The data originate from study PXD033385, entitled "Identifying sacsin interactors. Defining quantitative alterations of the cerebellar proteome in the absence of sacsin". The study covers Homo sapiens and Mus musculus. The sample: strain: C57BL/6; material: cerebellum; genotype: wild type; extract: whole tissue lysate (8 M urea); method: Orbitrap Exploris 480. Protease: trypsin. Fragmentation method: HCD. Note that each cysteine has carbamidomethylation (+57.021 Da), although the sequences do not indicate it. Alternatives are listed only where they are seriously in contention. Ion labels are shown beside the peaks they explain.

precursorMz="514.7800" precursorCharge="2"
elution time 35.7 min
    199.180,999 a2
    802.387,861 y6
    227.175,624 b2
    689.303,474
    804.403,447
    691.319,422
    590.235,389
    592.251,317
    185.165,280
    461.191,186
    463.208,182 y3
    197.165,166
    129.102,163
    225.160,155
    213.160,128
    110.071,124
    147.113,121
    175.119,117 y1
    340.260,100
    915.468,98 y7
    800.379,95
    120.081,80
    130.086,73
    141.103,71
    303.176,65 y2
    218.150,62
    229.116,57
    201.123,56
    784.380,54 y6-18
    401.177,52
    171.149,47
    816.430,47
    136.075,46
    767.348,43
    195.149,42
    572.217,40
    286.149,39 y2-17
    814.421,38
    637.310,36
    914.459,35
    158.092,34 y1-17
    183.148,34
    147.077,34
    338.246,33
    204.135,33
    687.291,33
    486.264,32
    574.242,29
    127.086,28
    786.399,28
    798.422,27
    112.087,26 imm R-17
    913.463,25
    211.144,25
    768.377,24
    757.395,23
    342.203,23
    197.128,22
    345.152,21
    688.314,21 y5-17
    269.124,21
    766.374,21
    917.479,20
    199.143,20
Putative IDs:
1. LLPELCQR (confidence 0.75)
2. LLPLECQR (confidence 0.25)
The peaks leave doubt about the order of one residue pair.
Measured neutral mass: 1027.545 Da